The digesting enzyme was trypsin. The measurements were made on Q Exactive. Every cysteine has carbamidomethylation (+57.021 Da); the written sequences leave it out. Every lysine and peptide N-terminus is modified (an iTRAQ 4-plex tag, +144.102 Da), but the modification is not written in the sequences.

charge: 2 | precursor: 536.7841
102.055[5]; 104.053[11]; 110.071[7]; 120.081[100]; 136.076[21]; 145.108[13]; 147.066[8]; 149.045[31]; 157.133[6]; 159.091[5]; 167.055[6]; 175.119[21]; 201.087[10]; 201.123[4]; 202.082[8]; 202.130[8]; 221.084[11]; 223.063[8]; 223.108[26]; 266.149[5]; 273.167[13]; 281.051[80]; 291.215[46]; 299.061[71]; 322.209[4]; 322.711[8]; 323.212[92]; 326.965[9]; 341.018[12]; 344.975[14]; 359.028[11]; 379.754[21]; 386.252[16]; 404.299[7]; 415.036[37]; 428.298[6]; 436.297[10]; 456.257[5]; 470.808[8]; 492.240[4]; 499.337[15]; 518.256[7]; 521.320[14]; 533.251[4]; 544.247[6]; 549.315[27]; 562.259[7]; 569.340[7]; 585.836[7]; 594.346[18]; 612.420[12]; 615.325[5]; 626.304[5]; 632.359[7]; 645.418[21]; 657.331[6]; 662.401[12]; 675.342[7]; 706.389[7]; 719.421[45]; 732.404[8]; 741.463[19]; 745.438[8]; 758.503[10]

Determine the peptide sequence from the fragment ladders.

For the precursor at m/z 536.7841 in charge state 2+, the neutral mass is 1071.554 Da.

b-ion ladder, read starting at the N-terminus, from a single proton (1.007):
b1 273.167: +272.160 = Q with the terminal +144.10
b2 386.252: +113.085 = L/I
b3 549.315: +163.063 = Y
b4 662.401: +113.086 = L/I
b5 719.421: +57.020 = G
Subtracting water and the last b ion from MH+: 335.13 = an unassigned stretch

Putting the steps together: QLYLG[335.13 Da]. This is not a full sequence. L is written for L/I.

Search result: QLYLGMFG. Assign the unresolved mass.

Gap 335.13 -> MFG (335.130)
The peptide's calculated mass is 1071.554 Da.

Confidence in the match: 98%
Fragment assignments: 104.05 (M immonium) | 120.08 (F immonium) | 136.08 (Y immonium) | 145.11 (tag ion) | 223.11 (y2) | 273.17 (b1) | 386.25 (b2) | 521.32 (a3) | 549.32 (b3) | 662.40 (b4) | 719.42 (b5)